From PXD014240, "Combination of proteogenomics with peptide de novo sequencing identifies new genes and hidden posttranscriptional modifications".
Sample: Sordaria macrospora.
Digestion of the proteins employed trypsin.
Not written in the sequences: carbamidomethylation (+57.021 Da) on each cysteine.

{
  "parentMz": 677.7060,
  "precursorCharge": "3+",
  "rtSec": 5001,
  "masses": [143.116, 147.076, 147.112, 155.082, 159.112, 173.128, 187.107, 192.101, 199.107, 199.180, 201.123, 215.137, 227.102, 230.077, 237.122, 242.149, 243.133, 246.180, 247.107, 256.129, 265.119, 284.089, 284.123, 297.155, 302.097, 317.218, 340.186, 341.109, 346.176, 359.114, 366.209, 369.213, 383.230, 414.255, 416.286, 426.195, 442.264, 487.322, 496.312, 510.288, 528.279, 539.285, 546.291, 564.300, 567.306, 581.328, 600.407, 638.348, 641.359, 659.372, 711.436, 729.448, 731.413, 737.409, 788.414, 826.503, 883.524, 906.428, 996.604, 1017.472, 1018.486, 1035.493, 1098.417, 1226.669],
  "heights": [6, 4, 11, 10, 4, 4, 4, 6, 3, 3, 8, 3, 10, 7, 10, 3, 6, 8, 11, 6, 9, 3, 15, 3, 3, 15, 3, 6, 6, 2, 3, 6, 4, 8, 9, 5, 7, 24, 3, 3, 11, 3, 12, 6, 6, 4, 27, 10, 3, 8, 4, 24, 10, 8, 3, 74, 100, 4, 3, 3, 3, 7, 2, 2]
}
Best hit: YTVSLIEGDGIGPEIAVAVK (confident)
Mods: none
Elemental formula: C92H151N21O30
Calculated mass: 2030.0936 Da
Bonds covered: 12 of 19
Protein match: Isocitrate dehydrogenase [NAD] subunit 2, mitochondrial (SMACR_00855, A0A8S9A8N9)
Interpreted peaks: 147.112: y1, 155.082: GP internal, 159.112: y3++, 173.128: TV-CO internal, 187.107: VS internal, 199.107: PE-CO internal, 201.123: TV internal, 215.137: IE-CO internal, 227.102: PE internal, 230.077: GDG internal, 237.122: a2, 242.149: AVA internal, 243.133: IE internal, 246.180: y2, 247.107: b2-H2O, 265.119: b2, 284.089: EGD-H2O internal, 284.123: GPE internal, 302.097: EGD internal, 317.218: y3, 340.186: PEI internal, 346.176: b3-H2O, 416.286: y4, 442.264: y9++, 487.322: y5, 510.288: PEIAV internal, 546.291: b5-H2O, 564.300: b5, 581.328: PEIAVA internal, 600.407: y6, 659.372: b6-H2O, 711.436: y7-H2O, 729.448: y7, 788.414: b7-H2O, 826.503: y8, 883.524: y9, 996.604: y10, 1035.493: b10